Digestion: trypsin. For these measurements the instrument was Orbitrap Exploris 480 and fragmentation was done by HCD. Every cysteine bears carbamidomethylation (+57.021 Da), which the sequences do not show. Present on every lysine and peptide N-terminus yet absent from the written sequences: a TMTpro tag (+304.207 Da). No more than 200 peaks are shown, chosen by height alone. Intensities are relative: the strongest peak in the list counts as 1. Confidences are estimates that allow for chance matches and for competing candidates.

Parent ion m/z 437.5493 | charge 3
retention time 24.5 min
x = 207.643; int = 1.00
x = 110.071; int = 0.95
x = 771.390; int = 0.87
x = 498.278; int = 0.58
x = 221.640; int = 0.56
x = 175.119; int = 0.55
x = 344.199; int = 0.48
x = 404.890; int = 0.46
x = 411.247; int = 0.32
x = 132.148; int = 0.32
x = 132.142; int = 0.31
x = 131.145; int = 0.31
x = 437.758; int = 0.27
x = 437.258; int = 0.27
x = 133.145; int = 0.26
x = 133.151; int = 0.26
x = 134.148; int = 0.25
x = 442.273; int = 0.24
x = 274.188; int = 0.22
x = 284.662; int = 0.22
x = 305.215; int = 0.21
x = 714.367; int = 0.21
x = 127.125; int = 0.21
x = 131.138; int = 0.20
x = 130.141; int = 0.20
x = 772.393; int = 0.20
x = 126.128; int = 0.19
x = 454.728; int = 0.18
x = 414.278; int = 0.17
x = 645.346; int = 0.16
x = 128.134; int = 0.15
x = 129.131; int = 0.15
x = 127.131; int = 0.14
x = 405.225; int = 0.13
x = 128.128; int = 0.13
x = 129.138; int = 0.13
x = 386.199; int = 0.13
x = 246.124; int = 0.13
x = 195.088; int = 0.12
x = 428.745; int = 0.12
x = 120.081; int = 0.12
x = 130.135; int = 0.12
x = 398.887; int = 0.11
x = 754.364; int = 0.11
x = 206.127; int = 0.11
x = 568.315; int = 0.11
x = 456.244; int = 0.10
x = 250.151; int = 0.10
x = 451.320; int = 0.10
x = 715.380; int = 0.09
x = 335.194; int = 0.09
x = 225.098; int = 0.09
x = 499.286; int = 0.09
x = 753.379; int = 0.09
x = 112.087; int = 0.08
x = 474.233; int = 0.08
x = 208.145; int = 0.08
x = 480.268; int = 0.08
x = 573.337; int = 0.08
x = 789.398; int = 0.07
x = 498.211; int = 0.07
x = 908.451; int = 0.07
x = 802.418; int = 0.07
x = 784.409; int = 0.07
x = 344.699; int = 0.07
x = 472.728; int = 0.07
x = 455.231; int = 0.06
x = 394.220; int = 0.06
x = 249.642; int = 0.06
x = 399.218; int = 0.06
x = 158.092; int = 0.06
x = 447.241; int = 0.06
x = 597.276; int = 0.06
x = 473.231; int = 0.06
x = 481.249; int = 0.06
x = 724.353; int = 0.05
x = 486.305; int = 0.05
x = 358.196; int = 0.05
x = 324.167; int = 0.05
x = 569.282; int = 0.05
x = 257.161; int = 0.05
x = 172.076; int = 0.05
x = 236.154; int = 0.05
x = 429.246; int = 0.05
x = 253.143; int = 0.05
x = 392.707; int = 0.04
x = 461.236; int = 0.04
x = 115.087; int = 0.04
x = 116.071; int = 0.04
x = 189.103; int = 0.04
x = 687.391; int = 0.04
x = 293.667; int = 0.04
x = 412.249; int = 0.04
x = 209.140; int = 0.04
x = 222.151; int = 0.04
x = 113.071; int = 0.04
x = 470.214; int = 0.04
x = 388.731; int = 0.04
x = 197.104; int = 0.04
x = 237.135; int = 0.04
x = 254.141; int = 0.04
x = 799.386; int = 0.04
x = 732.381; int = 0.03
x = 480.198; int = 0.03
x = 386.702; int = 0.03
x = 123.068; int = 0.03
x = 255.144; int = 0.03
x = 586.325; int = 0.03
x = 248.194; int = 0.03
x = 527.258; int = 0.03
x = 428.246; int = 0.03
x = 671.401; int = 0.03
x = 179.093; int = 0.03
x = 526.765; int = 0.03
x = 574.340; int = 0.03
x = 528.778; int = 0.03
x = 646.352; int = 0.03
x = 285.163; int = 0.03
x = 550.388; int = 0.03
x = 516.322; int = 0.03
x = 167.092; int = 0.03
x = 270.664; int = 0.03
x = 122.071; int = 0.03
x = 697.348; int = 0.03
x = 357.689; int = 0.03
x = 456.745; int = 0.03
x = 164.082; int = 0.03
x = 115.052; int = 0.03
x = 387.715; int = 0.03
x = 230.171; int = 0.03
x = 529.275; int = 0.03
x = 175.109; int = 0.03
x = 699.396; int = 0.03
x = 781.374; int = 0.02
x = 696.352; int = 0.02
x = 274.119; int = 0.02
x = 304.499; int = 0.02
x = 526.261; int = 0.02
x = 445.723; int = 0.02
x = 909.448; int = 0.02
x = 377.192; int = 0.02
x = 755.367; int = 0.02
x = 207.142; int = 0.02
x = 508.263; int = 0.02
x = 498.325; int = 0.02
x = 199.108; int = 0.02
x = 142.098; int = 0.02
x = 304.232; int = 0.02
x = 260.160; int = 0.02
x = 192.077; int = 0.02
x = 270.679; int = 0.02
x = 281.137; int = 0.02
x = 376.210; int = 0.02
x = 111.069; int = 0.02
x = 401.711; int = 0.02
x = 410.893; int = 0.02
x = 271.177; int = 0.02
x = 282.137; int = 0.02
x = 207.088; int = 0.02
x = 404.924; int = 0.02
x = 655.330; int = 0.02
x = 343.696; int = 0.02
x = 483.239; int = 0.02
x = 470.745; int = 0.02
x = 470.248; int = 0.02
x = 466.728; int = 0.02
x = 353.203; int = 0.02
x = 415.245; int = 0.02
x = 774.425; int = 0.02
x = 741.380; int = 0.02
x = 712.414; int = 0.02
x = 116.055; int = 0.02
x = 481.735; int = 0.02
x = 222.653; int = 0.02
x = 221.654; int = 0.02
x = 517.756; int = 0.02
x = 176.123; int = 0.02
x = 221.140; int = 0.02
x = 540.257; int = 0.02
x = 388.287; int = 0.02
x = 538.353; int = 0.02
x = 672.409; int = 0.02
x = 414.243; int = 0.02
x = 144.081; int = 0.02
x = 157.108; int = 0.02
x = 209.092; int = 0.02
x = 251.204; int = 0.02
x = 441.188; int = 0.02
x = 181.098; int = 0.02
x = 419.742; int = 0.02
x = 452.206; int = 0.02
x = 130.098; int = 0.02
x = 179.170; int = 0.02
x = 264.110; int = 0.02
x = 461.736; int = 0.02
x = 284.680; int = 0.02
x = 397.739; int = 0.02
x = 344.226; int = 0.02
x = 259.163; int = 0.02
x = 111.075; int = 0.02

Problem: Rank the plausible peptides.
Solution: HGS[+79.9663]FSHVR
Estimated confidence: 99%
Competing matches: none found

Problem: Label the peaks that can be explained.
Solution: y1 (175.119), y2 (274.188), y3 (411.247), y3^2+ (206.127), y4 (498.278), y4^2+ (249.642), y5 (645.346), b1 (442.273), b1^2+ (221.640), b2^2+ (250.151), y1-H2O (157.108), y1-NH3 (158.092), y2-NH3 (257.161), y3-NH3 (394.220), y4-H2O (480.268), y4-NH3 (481.249), y6-H3PO4 (714.367), y6-H3PO4^2+ (357.689), y7-H3PO4 (771.390), y7-H3PO4^2+ (386.199), b3-H3PO4 (568.315), b3-H3PO4^2+ (284.662), b4-H3PO4 (715.380), b4-H3PO4^2+ (358.196), b5-H3PO4 (802.418), b5-H3PO4^2+ (401.711), a1 (414.278), precursor-H3PO4^3+ (404.890), internal SH-CO (197.104), internal SH-H2O (207.088), internal HV-CO (209.140), internal SH (225.098), internal HV (237.135), internal SHV (324.167), Imm-H (110.071), Imm-R-NH3 (112.087), Imm-F (120.081), cleaved tag (305.215), tag reporter (126.128), tag reporter (127.125), tag reporter (127.131), tag reporter (128.128), tag reporter (128.134), tag reporter (129.131), tag reporter (129.138), tag reporter (130.135), tag reporter (130.141), tag reporter (131.138), tag reporter (131.145), tag reporter (132.142), tag reporter (132.148), tag reporter (133.145), tag reporter (133.151), tag reporter (134.148), Imm-H isotope (111.075), y1 isotope (176.123), b3-H3PO4^2+ isotope (285.163), y7-H3PO4^2+ isotope (386.702), precursor-H3PO4^3+ isotope (405.225), y3 isotope (412.249), y4 isotope (499.286), y5 isotope (646.352), y7-H3PO4 isotope (772.393)

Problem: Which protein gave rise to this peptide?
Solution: EH domain-binding protein 1-like protein 1 (EHBP1L1, Q8N3D4), residues 1271 to 1278.

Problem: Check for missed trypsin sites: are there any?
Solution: None were missed.

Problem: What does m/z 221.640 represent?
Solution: m/z 221.640, ion b1^2+, the first residue (H), charge 2+.

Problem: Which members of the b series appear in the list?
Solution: b1 and b2.